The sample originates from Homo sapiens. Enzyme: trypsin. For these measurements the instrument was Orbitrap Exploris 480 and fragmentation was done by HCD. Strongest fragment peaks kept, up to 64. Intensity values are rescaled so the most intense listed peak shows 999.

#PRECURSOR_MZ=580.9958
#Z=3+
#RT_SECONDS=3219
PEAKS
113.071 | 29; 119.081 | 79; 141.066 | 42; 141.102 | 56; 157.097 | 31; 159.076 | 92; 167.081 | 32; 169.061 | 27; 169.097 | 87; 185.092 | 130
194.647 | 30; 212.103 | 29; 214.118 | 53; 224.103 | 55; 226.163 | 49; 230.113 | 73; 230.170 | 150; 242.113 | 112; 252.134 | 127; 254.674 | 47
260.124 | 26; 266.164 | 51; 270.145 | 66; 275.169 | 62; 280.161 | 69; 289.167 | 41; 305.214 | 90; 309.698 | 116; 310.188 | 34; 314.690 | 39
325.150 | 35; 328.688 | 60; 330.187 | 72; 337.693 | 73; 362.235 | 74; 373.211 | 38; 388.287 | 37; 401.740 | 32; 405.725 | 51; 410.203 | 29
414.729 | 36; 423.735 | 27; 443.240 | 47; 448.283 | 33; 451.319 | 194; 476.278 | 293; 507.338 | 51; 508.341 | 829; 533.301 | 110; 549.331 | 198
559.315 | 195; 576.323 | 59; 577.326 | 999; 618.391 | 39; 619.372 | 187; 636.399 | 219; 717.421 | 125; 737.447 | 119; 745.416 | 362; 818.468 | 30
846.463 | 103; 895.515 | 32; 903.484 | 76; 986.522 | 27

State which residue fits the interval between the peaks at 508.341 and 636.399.
Between the peaks lies a gap of 128.058, matching glutamine (Q), for which the residue mass is 128.059.

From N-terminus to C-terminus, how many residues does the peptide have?
It has 12 residues.

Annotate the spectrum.
m/z 141.066: internal TG-H2O
m/z 141.102: internal PA-CO
m/z 159.076: internal TG
m/z 169.097: internal PA
m/z 212.103: internal TQ-H2O
m/z 226.163: y1²⁺
m/z 230.113: internal TQ
m/z 242.113: internal TGT-H2O
m/z 252.134: internal TPA-H2O
m/z 254.674: y2²⁺
m/z 260.124: internal TGT
m/z 270.145: internal TPA
m/z 305.214: whole tag
m/z 310.188: y3-NH3²⁺
m/z 362.235: b1
m/z 448.283: a2
m/z 451.319: y1
m/z 476.278: b2
m/z 508.341: y2
m/z 549.331: a3
m/z 559.315: b3-H2O
m/z 577.326: b3
m/z 618.391: y3-H2O
m/z 619.372: y3-NH3
m/z 636.399: y3
m/z 717.421: a5
m/z 737.447: y4
m/z 745.416: b5
m/z 818.468: a6
m/z 846.463: b6
m/z 895.515: y6
m/z 903.484: b7
m/z 986.522: b8-H2O

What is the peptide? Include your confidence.
(tmtpro)-GNTPATGTTQGK(tmtpro) [99%]

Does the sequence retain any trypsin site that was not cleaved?
No.

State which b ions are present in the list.
b1, b2, b3, b5, b6 and b7.